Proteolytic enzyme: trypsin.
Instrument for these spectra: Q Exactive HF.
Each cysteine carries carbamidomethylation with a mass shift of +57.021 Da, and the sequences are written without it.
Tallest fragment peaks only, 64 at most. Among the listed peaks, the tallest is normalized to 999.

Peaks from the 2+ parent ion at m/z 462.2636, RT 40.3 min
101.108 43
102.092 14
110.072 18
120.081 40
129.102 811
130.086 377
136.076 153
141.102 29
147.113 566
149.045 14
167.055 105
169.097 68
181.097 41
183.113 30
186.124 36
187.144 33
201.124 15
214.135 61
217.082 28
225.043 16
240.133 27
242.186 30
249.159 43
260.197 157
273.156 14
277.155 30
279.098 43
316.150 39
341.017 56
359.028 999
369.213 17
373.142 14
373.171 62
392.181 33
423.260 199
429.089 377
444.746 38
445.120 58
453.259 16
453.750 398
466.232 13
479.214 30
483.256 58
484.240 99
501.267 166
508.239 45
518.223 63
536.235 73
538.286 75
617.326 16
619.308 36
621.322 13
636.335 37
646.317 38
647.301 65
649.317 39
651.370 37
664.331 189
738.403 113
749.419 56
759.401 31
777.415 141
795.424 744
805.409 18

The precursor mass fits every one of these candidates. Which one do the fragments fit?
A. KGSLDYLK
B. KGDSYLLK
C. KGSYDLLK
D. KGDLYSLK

Choice A, KGSLDYLK.

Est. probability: 99%
Marked peaks: 147.113 [y1 +K], 260.197 [y2 +L], 423.260 [y3 +Y], 538.286 [y4 +D], 651.370 [y5 +L], 738.403 [y6 +S], 795.424 [y7 +G], 186.124 [b2 +KG], 273.156 [b3 +S], 501.267 [b5 +LD], 664.331 [b6 +Y], 777.415 [b7 +L], 129.102 [y1-H2O], 130.086 [y1-NH3], 242.186 [y2-H2O], 169.097 [b2-NH3], 369.213 [b4-NH3], 483.256 [b5-H2O], 484.240 [b5-NH3], 646.317 [b6-H2O], 647.301 [b6-NH3], 759.401 [b7-H2O], 101.108 [a1], 636.335 [a6], 749.419 [a7], 453.259 [parent-H2O++], 453.750 [parent-NH3++], 183.113 [internal SL-H2O], 201.124 [internal SL], 249.159 [internal YL-CO], 277.155 [internal YL], 279.098 [internal DY], 316.150 [internal SLD], 373.171 [internal GSLD], 392.181 [internal LDY], 479.214 [internal SLDY], 136.076 [Imm-Y]